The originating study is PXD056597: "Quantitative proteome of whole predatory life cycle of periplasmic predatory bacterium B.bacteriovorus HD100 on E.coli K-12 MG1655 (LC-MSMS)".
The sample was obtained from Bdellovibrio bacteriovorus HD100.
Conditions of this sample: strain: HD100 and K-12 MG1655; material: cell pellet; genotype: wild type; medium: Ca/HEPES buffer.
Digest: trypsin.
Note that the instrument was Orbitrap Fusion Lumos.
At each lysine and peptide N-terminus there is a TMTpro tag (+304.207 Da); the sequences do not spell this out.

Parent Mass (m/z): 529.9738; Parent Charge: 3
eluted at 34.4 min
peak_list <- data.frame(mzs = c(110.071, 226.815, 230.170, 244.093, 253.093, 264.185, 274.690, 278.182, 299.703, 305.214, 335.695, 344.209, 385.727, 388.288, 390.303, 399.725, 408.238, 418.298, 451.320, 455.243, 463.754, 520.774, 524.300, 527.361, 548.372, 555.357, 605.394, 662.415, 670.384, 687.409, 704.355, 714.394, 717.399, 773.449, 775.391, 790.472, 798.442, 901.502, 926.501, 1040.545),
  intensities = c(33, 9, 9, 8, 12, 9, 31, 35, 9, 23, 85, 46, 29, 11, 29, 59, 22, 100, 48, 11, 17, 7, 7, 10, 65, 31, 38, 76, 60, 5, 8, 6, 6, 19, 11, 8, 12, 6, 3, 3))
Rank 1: IHDQQGGPK (0.99)
PTMs: only the fixed ones; Chemical formula: C57[13C]14H116N16[15N]4O20; Intensity explained: 82%; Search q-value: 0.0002; Neutral mass: 1586.900 Da; Order not fixed by the main ion series: none
Fragment matches:
ion	m/z
immonium H	110.071
internal DQ	244.093
internal HD	253.093
y2 2+	274.690
b2 2+	278.182
intact tag	305.214
b3 2+	335.695
a1	390.303
b4 2+	399.725
b1	418.298
y1	451.320
b5-NH3 2+	455.243
b5 2+	463.754
b7 2+	520.774
precursor-NH3 3+	524.300
a2	527.361
y2	548.372
b2	555.357
y3	605.394
y4	662.415
b3	670.384
y5-NH3	773.449
y5	790.472
b4	798.442
y6-NH3	901.502
b5	926.501
b7	1040.545